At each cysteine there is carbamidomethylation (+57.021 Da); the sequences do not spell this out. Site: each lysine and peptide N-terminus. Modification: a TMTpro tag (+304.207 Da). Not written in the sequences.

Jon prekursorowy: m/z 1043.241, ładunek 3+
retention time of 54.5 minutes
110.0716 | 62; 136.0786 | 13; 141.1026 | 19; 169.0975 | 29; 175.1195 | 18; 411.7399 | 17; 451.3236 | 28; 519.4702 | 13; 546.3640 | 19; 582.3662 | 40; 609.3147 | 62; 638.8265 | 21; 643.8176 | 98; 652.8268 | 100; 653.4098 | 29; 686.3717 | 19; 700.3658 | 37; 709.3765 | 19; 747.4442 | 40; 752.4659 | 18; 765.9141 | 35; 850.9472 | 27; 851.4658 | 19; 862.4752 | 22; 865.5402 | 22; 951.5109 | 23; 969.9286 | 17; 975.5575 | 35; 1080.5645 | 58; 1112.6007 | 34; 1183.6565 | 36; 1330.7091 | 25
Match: QIFEEEHSILYLDQGGVLVAMK
Est. probability: 99%
Chemical formula: C130[13C]14H229N29[15N]4O41S
Explained intensity: 65%
Backbone bonds with an ion: 12 of 21
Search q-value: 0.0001
Observed mass: 3126.701 Da
Residues the ladder does not order: Q1-I2, F3-E5, Y11-V17
Fragment ions:
110.0716 | 62 H immonium; 136.0786 | 13 Y immonium; 141.1026 | 19 unassigned; 169.0975 | 29 unassigned; 175.1195 | 18 unassigned; 411.7399 | 17 unassigned; 451.3236 | 28 y1; 519.4702 | 13 unassigned; 546.3640 | 19 b2; 582.3662 | 40 y2; 609.3147 | 62 b7^2+; 638.8265 | 21 unassigned; 643.8176 | 98 b8-18^2+; 652.8268 | 100 b8^2+; 653.4098 | 29 y3; 686.3717 | 19 unassigned; 700.3658 | 37 b9-18^2+; 709.3765 | 19 b9^2+; 747.4442 | 40 unassigned; 752.4659 | 18 y4; 765.9141 | 35 b10^2+; 850.9472 | 27 unassigned; 851.4658 | 19 unassigned; 862.4752 | 22 unassigned; 865.5402 | 22 y5; 951.5109 | 23 b5; 969.9286 | 17 unassigned; 975.5575 | 35 unassigned; 1080.5645 | 58 b6; 1112.6007 | 34 unassigned; 1183.6565 | 36 unassigned; 1330.7091 | 25 b21-17^2+

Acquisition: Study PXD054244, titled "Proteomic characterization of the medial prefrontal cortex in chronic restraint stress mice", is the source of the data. Origin (species): Mus musculus. The sample: material: medial prefrontal cortex. Digestion enzyme: trypsin. The instrument used was Orbitrap Fusion Lumos.